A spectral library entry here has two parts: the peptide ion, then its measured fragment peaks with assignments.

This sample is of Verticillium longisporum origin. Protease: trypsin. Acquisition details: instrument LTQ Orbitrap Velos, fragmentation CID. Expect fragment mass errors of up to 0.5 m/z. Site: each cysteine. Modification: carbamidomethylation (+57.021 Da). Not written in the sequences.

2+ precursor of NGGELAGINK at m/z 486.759
172.17   8 [b2+]
175.24   7
218.96   6
226.19   8
227.17   8
229.29   10 [b3+]
244.11   9
260.60   12
261.28   23 [y2+]
340.14   6 [b4-H2O+]
341.29   11
357.08   7
358.19   19 [b4+]
366.43   12
370.99   14
381.07   7
414.03   6
416.48   9
420.87   7
422.11   7
429.86   6 [y9++]
431.33   45 [y4+]
433.07   7
441.40   9
443.03   7
445.05   6
450.31   7
451.22   6
454.19   10 [b5-NH3+]
456.71   13
458.26   6
459.48   8
461.08   11
464.43   7
468.26   53
469.32   100
470.36   8
471.24   27 [b5+]
477.18   50
478.00   85 [p-H2O++]
479.05   11
502.35   45 [y5+]
507.22   9
525.15   19
542.34   20 [b6+]
563.54   6
569.38   7
581.30   6 [b7-H2O+]
586.67   5
597.52   6
606.65   24
615.41   75 [y6+]
671.80   12
684.45   11 [a8+]
695.06   25
712.45   23 [b8+]
726.38   6 [y7-H2O+]
744.63   15
752.58   16
753.50   10
801.48   17 [y8+]
806.43   8
825.50   6
827.50   7
Estimated confidence: secure, 99%

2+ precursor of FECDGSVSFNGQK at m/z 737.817
276.70   39
315.27   13
334.31   19
343.15   14
385.12   14
442.59   24
444.28   20
478.98   12
517.13   15
520.15   19
535.00   21
552.39   26
556.33   14
583.43   13
591.01   40 [b5-H2O+ or y11-H2O++]
591.97   29
593.16   16
594.44   24
599.80   100 [y11++]
600.67   16
605.33   25
608.13   16
622.35   43
629.16   13
630.22   13
634.51   17
655.28   22
663.79   14
676.90   13
679.00   16
680.31   49 [y6+]
683.86   13
691.63   16
693.22   18
702.59   20
703.37   13
707.04   16
713.56   24
715.58   14
719.19   59
720.18   69
721.04   12
722.12   27
725.61   18
728.07   48
728.87   97 [p-H2O++]
774.47   19
779.46   43 [y7+]
795.36   21 [b7+]
875.99   15
910.54   17
923.49   20 [y9+]
930.54   13
941.13   22
942.10   19
950.48   13
967.71   16
981.91   34
1021.39   18
1023.29   15
1038.40   55 [y10+]
1056.70   19
1131.64   14
1198.48   22 [y11+]
Estimated confidence: secure, 99%

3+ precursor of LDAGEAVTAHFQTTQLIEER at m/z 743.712
433.30   14 [y3+]
450.49   8
466.48   12
499.36   8
510.69   9
546.35   19 [y4+]
593.26   50
594.01   28
595.22   10
610.46   9
629.78   9
640.05   10
659.71   17 [y5+]
660.73   10 [y5+ M+1]
661.81   12
667.24   17
677.37   11
690.33   8
700.43   15
708.25   16
716.40   9
723.34   10
725.39   33
726.43   48
727.51   12
728.73   23
731.02   18
731.82   24
732.50   16
734.34   13
735.05   61
767.64   10
778.63   14
787.68   55 [y6+ or y13++]
788.48   10
832.54   10
837.20   43 [y14++]
838.13   17
842.42   38 [b16++]
848.25   12
865.81   12
872.70   81 [y15++]
873.42   17
887.61   10
890.64   9
921.79   8
928.29   10
928.93   8 [y16-NH3++]
937.90   20
960.42   8
965.53   13 [b10+ or y17++]
966.19   18
972.58   9
989.12   9
989.81   11 [y8+]
990.90   16
1001.33   100 [y18++]
1002.26   29
1041.13   13
1051.14   9
1058.91   16 [y19++]
1059.80   11
1185.52   12
1186.72   10
Estimated confidence: secure, 99%

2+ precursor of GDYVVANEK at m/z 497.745
175.34   5
322.39   4
335.87   3
338.44   3
389.50   4
390.35   5 [y3+]
395.96   3
403.95   4
407.11   4
411.76   100 [y7++]
412.43   24
415.28   3
417.17   5 [b4-H2O+]
423.16   6
429.05   5
432.32   3
433.26   4
435.24   4 [b4+]
437.59   6
439.36   3
440.95   7
443.22   25 [y4-H2O+]
450.35   5
451.10   3
452.09   5
453.17   8
454.44   4
456.76   3
457.93   6
458.87   3
461.45   10 [y4+]
462.40   4 [y4+ M+1]
466.55   8
468.70   4
471.24   6
475.44   4
479.06   22
480.23   36
481.24   3
483.09   4
485.27   9
486.02   4
488.60   83 [p-H2O++]
508.32   4
530.67   3
534.17   4
560.41   13 [y5+]
582.83   3
605.40   4 [b6+]
606.90   3
645.29   3
652.20   4
653.90   3
659.39   5 [y6+]
662.44   5
663.86   15
682.54   3
694.70   4
732.48   5
760.45   24
785.54   6
795.60   10
821.22   3
822.53   23 [y7+]
Estimated confidence: secure, 98%